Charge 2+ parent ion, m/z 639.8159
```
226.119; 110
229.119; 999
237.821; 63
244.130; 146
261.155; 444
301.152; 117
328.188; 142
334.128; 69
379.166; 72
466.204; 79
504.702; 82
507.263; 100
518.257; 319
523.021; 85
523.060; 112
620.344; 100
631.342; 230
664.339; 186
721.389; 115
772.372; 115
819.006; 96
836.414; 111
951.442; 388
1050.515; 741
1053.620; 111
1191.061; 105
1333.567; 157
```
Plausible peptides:
1. VEVDDTLKTQM | confident
PTMs: none | Formula: C53H91N13O21S | Calculated mass: 1277.6173 Da | Precursor error: -0.1 ppm | Intensity explained: 53%
Peak annotations: 379.166 = y3+; 507.263 = y4+; 620.344 = y5+; 721.389 = y6+; 836.414 = y7+; 951.442 = y8+; 1050.515 = y9+; 229.119 = b2+; 328.188 = b3+; 772.372 = b7+

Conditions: Species sampled: Homo sapiens. Recorded for this sample: material: leukemic blasts; clinical group: acute myeloid leukemia; extract: MHC class I peptides. The peptides went into the measurement without being digested by a protease. Data were collected on Q Exactive HF.